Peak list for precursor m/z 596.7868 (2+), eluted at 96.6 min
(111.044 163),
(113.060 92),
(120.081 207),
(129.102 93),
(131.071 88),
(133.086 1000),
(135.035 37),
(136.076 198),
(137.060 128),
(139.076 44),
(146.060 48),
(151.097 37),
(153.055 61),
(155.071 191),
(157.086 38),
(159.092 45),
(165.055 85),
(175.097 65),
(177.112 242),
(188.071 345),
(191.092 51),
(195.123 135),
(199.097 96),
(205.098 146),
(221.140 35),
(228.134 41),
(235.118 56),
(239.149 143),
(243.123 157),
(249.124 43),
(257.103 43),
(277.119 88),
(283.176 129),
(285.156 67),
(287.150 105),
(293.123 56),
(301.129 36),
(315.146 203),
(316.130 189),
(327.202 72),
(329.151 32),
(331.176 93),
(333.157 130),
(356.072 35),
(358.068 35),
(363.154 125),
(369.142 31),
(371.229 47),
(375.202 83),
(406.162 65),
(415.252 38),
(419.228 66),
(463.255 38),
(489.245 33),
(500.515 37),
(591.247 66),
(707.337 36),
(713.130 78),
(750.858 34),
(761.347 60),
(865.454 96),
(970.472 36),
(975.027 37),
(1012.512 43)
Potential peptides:
#1 FEEQGIGVQW | 0.99
Mods: none
Error: +2.5 ppm
Matched intensity: 20%
Bond coverage: 7 of 9
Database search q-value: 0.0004
Protein match: Phospholipid-transporting ATPase ABCA1 (ABCA1, O95477)
Protein positions: 797-806
Residues whose order the peaks leave open: F1-E2, Q4-G5
Labelled peaks: 120.081 [imm. F], 159.092 [imm. W], 205.098 [y1], 249.124 [a2], 277.119 [b2], 315.146 [y2-H2O], 316.130 [y2-NH3], 333.157 [y2], 406.162 [b3], 489.245 [y4], 591.247 [b5], 761.347 [b7], 970.472 [b9-H2O]

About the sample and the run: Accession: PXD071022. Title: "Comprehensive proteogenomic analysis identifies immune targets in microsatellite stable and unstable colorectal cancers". Material from Homo sapiens was analysed. Sample conditions: material: primary tumor tissue (colon); clinical group: colorectal signet ring cell carcinoma; extract: HLA class I peptides (W6/32 immunoprecipitation). Take into account that no protease digestion was applied to these peptides. Spectra were acquired on Orbitrap Ascend.